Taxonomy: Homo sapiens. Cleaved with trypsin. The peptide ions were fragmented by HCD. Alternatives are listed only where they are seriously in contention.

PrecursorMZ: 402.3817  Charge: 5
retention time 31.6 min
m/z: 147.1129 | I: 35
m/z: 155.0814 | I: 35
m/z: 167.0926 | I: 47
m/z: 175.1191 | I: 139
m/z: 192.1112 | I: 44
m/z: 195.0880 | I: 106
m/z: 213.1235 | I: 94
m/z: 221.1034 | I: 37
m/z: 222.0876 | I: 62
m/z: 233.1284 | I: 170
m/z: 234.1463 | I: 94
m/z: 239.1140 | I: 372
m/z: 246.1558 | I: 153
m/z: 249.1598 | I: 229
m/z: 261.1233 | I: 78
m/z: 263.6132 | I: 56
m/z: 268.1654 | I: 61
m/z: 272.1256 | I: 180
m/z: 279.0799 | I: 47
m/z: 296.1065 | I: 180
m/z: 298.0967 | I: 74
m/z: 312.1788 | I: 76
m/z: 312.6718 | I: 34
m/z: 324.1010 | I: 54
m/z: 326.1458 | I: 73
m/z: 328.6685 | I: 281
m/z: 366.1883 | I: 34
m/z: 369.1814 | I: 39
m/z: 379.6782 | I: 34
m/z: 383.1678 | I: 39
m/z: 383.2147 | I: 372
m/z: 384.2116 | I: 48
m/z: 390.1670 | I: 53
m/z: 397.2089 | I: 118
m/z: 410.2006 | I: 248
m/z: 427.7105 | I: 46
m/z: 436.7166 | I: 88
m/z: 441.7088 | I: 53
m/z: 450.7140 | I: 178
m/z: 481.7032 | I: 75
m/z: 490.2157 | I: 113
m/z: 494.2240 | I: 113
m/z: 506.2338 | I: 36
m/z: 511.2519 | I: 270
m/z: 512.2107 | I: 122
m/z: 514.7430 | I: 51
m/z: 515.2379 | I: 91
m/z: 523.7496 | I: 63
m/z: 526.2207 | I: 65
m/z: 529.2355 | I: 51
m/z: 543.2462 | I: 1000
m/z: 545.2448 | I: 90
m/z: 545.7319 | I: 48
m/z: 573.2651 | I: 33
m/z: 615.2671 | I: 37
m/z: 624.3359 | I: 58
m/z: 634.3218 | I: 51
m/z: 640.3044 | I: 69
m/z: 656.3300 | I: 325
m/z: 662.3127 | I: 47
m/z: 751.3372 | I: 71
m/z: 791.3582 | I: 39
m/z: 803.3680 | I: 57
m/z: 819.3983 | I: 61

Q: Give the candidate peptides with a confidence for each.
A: THSGEKPYEC[Carbamidomethyl]YIC[Carbamidomethyl]HAR
Confidence: 99%

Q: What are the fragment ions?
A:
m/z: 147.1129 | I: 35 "unknown"
m/z: 155.0814 | I: 35 "unknown"
m/z: 167.0926 | I: 47 "unknown"
m/z: 175.1191 | I: 139 "y(1)"
m/z: 192.1112 | I: 44 "y(3)^2+"
m/z: 195.0880 | I: 106 "unknown"
m/z: 213.1235 | I: 94 "unknown"
m/z: 221.1034 | I: 37 "b(2)-H2O"
m/z: 222.0876 | I: 62 "unknown"
m/z: 233.1284 | I: 170 "int(PY-CO)"
m/z: 234.1463 | I: 94 "unknown"
m/z: 239.1140 | I: 372 "b(2)"
m/z: 246.1558 | I: 153 "y(2)"
m/z: 249.1598 | I: 229 "unknown"
m/z: 261.1233 | I: 78 "int(PY)"
m/z: 263.6132 | I: 56 "y(4)-NH3^2+"
m/z: 268.1654 | I: 61 "unknown"
m/z: 272.1256 | I: 180 "y(4)^2+"
m/z: 279.0799 | I: 47 "unknown"
m/z: 296.1065 | I: 180 "int(C[Carbamidomethyl]Y-CO)"
m/z: 298.0967 | I: 74 "int(C[Carbamidomethyl]H)"
m/z: 312.1788 | I: 76 "unknown"
m/z: 312.6718 | I: 34 "unknown"
m/z: 324.1010 | I: 54 "int(C[Carbamidomethyl]Y)"
m/z: 326.1458 | I: 73 "b(3)"
m/z: 328.6685 | I: 281 "y(5)^2+"
m/z: 366.1883 | I: 34 "y(3)-NH3"
m/z: 369.1814 | I: 39 "b(7)^2+"
m/z: 379.6782 | I: 34 "unknown"
m/z: 383.1678 | I: 39 "b(4)"
m/z: 383.2147 | I: 372 "y(3)"
m/z: 384.2116 | I: 48 "unknown"
m/z: 390.1670 | I: 53 "int(PYE)"
m/z: 397.2089 | I: 118 "unknown"
m/z: 410.2006 | I: 248 "y(6)^2+"
m/z: 427.7105 | I: 46 "unknown"
m/z: 436.7166 | I: 88 "unknown"
m/z: 441.7088 | I: 53 "b(8)-H2O^2+"
m/z: 450.7140 | I: 178 "b(8)^2+"
m/z: 481.7032 | I: 75 "y(7)-NH3^2+"
m/z: 490.2157 | I: 113 "y(7)^2+"
m/z: 494.2240 | I: 113 "unknown"
m/z: 506.2338 | I: 36 "b(9)-H2O^2+"
m/z: 511.2519 | I: 270 "unknown"
m/z: 512.2107 | I: 122 "b(5)"
m/z: 514.7430 | I: 51 "unknown"
m/z: 515.2379 | I: 91 "b(9)^2+"
m/z: 523.7496 | I: 63 "unknown"
m/z: 526.2207 | I: 65 "y(4)-NH3"
m/z: 529.2355 | I: 51 "unknown"
m/z: 543.2462 | I: 1000 "y(4)"
m/z: 545.2448 | I: 90 "unknown"
m/z: 545.7319 | I: 48 "y(8)-H2O^2+"
m/z: 573.2651 | I: 33 "unknown"
m/z: 615.2671 | I: 37 "unknown"
m/z: 624.3359 | I: 58 "unknown"
m/z: 634.3218 | I: 51 "unknown"
m/z: 640.3044 | I: 69 "b(6)"
m/z: 656.3300 | I: 325 "y(5)"
m/z: 662.3127 | I: 47 "unknown"
m/z: 751.3372 | I: 71 "unknown"
m/z: 791.3582 | I: 39 "unknown"
m/z: 803.3680 | I: 57 "unknown"
m/z: 819.3983 | I: 61 "y(6)"

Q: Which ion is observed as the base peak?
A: m/z 543.2462 = y(4); the last 4 residues (CHAR), charge 1+.

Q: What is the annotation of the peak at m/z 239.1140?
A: The peak at m/z 239.1140 is the ion b(2), which here means the first 2 residues (TH), charge 1+.

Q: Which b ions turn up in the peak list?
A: b2, b3, b4, b5, b6, b7, b8 and b9.

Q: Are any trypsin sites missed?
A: There are none.